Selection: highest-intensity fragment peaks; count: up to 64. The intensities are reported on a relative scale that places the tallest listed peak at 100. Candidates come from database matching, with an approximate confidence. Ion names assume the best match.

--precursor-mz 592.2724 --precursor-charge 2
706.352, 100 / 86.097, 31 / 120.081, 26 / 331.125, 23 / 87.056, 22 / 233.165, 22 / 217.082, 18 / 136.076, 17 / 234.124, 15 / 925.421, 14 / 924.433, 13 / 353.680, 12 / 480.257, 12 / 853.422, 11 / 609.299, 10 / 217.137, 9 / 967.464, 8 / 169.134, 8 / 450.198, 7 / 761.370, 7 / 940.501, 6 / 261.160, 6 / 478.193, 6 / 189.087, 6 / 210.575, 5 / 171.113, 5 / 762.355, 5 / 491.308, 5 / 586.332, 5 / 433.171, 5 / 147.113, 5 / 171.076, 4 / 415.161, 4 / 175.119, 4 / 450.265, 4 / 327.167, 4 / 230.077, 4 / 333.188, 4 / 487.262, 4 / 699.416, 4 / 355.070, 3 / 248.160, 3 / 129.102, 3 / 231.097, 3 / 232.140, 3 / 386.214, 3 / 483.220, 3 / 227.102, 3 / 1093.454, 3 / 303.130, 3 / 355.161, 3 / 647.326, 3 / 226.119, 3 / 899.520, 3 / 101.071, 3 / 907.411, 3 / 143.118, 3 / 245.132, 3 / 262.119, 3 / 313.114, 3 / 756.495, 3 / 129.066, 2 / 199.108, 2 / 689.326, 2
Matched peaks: 87.056 = N immonium, 120.081 = F immonium, 175.119 = y1, 189.087 = a2, 199.108 = int PE-CO, 217.082 = b2, 227.102 = int PE, 230.077 = int N[Deamidated]N, 232.140 = y2, 234.124 = int NF-CO, 262.119 = int NF, 303.130 = a3, 313.114 = b3-H2O, 331.125 = b3, 333.188 = y3, 353.680 = y6^2, 450.198 = a4, 478.193 = b4, 480.257 = y4, 609.299 = y5, 689.326 = y6-NH3, 706.352 = y6, 853.422 = y7, 967.464 = y8
Top candidate: TN[Deamidated]NFPEFTGR
How sure: confident
Lower-ranked matches: n/a
Mods: deamidation on N2
Elemental formula: C52H74N14O18
Calculated monoisotopic mass: 1182.5306 Da
Mass error: -0.3 ppm
Intensity explained: 56%
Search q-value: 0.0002
Protein match: NADH-glutamate synthase small subunit (gltD, P72762)
Position in protein: 95-104
Organism: Synechocystis sp.
Measured neutral mass: 1182.530 Da
Stretches of unproven order: T1-N2

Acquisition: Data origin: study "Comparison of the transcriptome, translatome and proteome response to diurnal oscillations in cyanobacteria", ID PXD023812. The sample originates from Synechocystis sp. PCC 6803 substr. GT-I. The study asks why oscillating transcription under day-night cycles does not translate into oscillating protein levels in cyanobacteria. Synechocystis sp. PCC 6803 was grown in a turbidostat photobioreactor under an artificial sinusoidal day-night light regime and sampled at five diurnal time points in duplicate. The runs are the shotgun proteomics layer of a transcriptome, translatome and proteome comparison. Sample details: strain: PCC 6803 substrain GT-I; material: cells; medium: BG-11; setting: turbidostat photobioreactor, artificial day-night light regime, 7% CO2. Proteolysis was carried out with trypsin. How were the spectra acquired? On Q Exactive HF, using HCD.